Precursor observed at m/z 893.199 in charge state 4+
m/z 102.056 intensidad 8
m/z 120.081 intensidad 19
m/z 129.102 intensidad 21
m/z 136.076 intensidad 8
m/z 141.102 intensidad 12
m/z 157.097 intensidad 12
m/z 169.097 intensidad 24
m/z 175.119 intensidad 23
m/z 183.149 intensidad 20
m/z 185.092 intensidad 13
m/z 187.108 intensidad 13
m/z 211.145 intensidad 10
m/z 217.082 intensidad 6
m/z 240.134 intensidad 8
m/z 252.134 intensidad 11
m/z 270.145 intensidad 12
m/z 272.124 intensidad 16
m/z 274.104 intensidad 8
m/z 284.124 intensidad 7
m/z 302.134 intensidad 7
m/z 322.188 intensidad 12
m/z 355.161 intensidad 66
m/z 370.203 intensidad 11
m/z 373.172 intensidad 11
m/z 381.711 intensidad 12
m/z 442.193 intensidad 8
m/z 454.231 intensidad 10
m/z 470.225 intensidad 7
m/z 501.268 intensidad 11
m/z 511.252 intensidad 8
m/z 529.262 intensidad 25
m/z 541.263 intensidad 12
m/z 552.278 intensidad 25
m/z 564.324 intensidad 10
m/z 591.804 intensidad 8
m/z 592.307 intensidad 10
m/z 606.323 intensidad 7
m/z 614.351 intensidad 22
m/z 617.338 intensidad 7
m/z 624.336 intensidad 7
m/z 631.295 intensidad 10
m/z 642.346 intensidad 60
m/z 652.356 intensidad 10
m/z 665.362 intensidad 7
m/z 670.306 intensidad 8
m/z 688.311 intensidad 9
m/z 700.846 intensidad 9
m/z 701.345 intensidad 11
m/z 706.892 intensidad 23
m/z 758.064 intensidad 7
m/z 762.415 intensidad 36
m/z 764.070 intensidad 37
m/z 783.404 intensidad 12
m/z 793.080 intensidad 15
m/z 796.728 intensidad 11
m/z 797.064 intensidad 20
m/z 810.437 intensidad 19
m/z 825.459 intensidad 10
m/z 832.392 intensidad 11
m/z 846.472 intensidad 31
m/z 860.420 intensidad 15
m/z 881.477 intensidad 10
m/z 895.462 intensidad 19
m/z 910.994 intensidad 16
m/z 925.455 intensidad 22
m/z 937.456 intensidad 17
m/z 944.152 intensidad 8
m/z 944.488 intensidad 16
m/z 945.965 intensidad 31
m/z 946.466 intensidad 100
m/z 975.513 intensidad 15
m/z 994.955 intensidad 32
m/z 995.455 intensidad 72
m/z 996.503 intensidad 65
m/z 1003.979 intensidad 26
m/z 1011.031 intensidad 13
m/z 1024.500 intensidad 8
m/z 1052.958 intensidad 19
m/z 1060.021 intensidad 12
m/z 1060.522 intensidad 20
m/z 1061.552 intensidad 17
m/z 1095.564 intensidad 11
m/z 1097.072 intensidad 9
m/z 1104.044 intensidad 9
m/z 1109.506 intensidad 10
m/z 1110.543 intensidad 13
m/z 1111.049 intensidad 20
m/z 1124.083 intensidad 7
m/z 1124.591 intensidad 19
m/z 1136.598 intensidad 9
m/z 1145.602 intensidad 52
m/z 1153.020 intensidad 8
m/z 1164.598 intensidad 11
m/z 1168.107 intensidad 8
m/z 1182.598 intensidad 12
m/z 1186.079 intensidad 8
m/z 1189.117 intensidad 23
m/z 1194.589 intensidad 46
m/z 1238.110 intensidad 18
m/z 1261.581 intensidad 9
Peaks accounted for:
y(1)+ +R: 175.119
y(5)+: 617.338
y(9)++: 564.324
y(12)++ +PST: 706.892
y(15)++ +PLS[+79.9663]: 895.462
y(17)++ +EE: 1024.500
y(18)++ +A: 1060.021
y(19)++ +T: 1110.543
y(21)++ +PA: 1194.589
y(21)+++: 796.728
y(22)++ +S: 1238.110
b(2)+ +LP: 211.145
b(6)+: 529.262
b(7)+ +L: 642.346
b(9)+ +PA: 810.437
b(10)+ +A: 881.477
b(11)+ +D: 996.503
b(12)+ +V: 1095.564
b(13)+ +S: 1182.598
y(4)-NH3++: 252.134
y(15)-H3PO4++: 846.472
y(16)-H3PO4++: 910.994
y(17)-H3PO4++: 975.513
y(18)-H3PO4++: 1011.031
y(19)-H3PO4++: 1061.552
y(20)-H3PO4++: 1097.072
y(21)-H3PO4++: 1145.602
y(21)-NH3++: 1186.079
y(22)-H3PO4++: 1189.117
b(5)-H2O+: 454.231
b(6)-H2O+: 511.252
b(7)-H2O+: 624.336
b(13)-H2O+: 1164.598
a(2)+: 183.149
a(6)+: 501.268
a(7)+: 614.351
PAA internal: 240.134
PAT internal: 270.145
PSS internal: 272.124
DVS-H2O internal: 284.124
DVS internal: 302.134
PAAD internal: 355.161
ADVS internal: 373.172
PATAE internal: 470.225
PAADVS internal: 541.263
Imm-E: 102.056
Imm-F: 120.081
y(21)+++ 13C: 797.064
y(18)++ 13C: 1060.522
y(19)++ 13C: 1111.049
Peptide: LPSSSGLPAADVSPATAEEPLS[+79.9663]PSTPTRRPPFTR
Reliability: 0.98
PTMs: phosphorylation on S22 | Backbone bonds with an ion: 16 of 33 | From protein: Zinc finger ZZ-type and EF-hand domain-containing protein 1 (ZZEF1, O43149) | Position in protein: 1497-1530

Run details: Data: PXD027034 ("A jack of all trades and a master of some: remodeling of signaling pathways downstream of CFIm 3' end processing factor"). Derived from Homo sapiens. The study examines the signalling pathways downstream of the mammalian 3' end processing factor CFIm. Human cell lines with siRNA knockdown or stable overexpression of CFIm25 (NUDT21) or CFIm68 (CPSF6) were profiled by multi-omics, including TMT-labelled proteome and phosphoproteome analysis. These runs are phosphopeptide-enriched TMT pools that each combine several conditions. Note that the instrument was Q Exactive HF.